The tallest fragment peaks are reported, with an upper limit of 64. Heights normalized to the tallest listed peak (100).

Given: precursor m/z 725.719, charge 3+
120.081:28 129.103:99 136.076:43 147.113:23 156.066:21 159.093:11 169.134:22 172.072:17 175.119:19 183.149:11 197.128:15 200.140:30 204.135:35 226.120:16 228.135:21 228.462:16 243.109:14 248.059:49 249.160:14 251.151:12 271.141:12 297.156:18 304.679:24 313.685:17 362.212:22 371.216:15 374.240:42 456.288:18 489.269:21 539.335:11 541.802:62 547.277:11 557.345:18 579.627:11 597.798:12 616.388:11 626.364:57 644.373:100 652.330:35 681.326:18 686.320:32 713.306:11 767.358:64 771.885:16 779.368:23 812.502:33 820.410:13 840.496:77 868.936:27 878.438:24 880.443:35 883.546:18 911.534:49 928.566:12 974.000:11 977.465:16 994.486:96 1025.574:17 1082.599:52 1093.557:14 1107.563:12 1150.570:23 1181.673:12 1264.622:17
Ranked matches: {"RSVLTSPVANGVNLDYDGLGK": "near certain, 99%"}
Theoretical neutral mass: 2174.1331 Da | Backbone bonds with an ion: 16 of 20 | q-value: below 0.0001 | From protein: Lysine-specific demethylase 2A (KDM2A, Q9Y2K7) | Protein's organism: Homo sapiens | Order not shown by the fragments: R1-L4, G18-L19
Matched peaks: 644.373 b6 | 129.103 y1-H2O | 994.486 y9 | 840.496 b8 | 767.358 y7 | 541.802 b11++ | 626.364 b6-H2O | 1082.599 b11 | 911.534 b9 | 136.076 imm(Y) | 374.240 y4 | 880.443 y8 | 652.330 y6 | 204.135 y2 | 812.502 a8 | 200.140 internal-NL-CO | 147.113 y1 | 1150.570 y11 | 362.212 b7-H2O++ | 169.134 internal-PV-CO | 489.269 y5 | 228.135 internal-NL | 557.345 b5 | 456.288 b4 | 1025.574 b10 | 313.685 b6-H2O++ | 1264.622 y12 | 172.072 internal-NG | 977.465 y9-NH3 | 371.216 b7++ | 197.128 internal-PV | 1093.557 y10 | 243.109 internal-ANG | 271.141 internal-NGV | 1181.673 b12 | 547.277 y10++ | 539.335 b5-H2O

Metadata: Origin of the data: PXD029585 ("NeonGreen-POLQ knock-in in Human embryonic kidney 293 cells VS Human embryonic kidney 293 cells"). Sample from Homo sapiens. The sample: strain: HEK-293T; material: nuclear extract; extract: mNeonGreen-Trap immunoprecipitation. Proteins were digested with trypsin. Note that the data were acquired on Orbitrap Exploris 480 with HCD fragmentation.